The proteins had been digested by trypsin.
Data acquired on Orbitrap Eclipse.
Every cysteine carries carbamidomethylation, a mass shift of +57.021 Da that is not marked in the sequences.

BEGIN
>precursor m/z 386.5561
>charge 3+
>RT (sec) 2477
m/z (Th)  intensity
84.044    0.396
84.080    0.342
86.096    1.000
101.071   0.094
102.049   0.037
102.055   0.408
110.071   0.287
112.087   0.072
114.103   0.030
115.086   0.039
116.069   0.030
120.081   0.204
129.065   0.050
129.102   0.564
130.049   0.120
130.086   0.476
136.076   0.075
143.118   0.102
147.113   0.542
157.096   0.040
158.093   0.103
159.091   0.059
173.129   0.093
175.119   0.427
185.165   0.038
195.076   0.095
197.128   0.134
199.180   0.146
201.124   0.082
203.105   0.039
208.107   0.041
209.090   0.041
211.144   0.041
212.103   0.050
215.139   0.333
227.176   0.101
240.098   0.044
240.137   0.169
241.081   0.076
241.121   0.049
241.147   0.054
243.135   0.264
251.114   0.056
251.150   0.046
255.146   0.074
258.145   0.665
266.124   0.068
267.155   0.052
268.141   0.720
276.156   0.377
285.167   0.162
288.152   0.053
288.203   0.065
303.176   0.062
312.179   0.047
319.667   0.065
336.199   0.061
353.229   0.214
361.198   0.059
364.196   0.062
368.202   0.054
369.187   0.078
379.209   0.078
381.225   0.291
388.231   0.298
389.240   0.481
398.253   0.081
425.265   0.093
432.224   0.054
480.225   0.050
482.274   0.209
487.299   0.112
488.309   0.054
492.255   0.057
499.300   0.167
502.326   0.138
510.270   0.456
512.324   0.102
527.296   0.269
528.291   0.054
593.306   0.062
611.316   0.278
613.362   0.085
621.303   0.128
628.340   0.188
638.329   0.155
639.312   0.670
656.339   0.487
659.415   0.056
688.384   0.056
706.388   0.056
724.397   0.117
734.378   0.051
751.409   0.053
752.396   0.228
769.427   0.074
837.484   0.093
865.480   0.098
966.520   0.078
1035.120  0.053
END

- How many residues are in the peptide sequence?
  9 residues long.

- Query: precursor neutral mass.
  A neutral mass of 1156.646 Da follows from (m/z − 1.00728) × 3.

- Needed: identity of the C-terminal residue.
  K, lysine.

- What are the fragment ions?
  y1+ +K (147.11) | y2+ +E (276.16) | y3+ +L (389.24) | y4+ +L (502.33) | b2+ +QR (285.17) | b3+ +L (398.25) | b4+ +E (527.30) | b5+ +E (656.34) | b6+ +L (769.43) | y1-H2O+ (129.10) | y1-NH3+ (130.09) | y2-H2O+ (258.15) | y5-H2O+ (613.36) | b2-H2O+ (267.16) | b2-NH3+ (268.14) | b3-NH3+ (381.23) | b4-NH3+ (510.27) | b4-H2O++ (255.15) | b5-H2O+ (638.33) | b5-NH3+ (639.31) | b5-H2O++ (319.67) | b6-H2O+ (751.41) | b6-NH3+ (752.40) | b7-NH3+ (865.48) | a1+ (101.07) | a4+ (499.30) | a5+ (628.34) | int(LL-CO) (199.18) | int(LE-CO) (215.14) | int(LL) (227.18) | int(LE) (243.14) | E-H2O immonium (84.04) | K-NH3 immonium (84.08) | L/I immonium (86.10) | E immonium (102.06) | R-NH3 immonium (112.09)

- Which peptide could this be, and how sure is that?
  QRLEELLEK
Match probability: 99%